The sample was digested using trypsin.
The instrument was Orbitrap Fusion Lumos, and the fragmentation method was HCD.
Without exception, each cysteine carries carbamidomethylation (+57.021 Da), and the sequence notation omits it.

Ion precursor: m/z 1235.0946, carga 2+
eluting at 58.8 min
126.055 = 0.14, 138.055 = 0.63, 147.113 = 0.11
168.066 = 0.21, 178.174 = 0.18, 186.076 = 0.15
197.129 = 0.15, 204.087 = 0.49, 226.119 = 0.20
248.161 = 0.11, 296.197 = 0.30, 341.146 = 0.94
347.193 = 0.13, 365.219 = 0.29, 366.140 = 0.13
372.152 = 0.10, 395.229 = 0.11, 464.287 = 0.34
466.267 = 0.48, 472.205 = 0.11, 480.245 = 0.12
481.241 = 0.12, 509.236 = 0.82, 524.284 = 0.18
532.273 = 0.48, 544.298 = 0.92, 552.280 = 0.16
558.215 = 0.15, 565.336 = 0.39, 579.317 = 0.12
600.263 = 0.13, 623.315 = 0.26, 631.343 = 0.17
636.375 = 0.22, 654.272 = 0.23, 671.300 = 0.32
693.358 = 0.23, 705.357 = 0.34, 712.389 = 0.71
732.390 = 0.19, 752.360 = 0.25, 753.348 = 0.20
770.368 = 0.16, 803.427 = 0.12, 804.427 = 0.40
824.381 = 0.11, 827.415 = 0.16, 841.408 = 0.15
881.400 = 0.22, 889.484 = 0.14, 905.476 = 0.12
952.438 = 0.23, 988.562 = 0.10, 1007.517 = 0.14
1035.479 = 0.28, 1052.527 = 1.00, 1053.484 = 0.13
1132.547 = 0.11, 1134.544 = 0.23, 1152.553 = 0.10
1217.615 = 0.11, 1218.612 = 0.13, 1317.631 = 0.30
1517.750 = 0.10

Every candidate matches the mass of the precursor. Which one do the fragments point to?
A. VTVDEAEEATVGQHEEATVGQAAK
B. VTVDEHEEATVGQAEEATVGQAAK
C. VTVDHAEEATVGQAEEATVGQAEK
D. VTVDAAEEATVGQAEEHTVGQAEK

C fits best.

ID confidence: secure, 99%
Annotated peaks:
  147.113 y1+
  347.193 y3+
  524.284 a5+
  532.273 y5+
  552.280 b5+
  623.315 b6+
  631.343 y6+
  732.390 y7+
  752.360 b7+
  803.427 y8+
  881.400 b8+
  952.438 b9+
  1035.479 b10-H2O+
  1053.484 b10+
  1132.547 y11+
  1134.544 b11-H2O+
  1152.553 b11+
  1317.631 y13+
  1517.750 y15+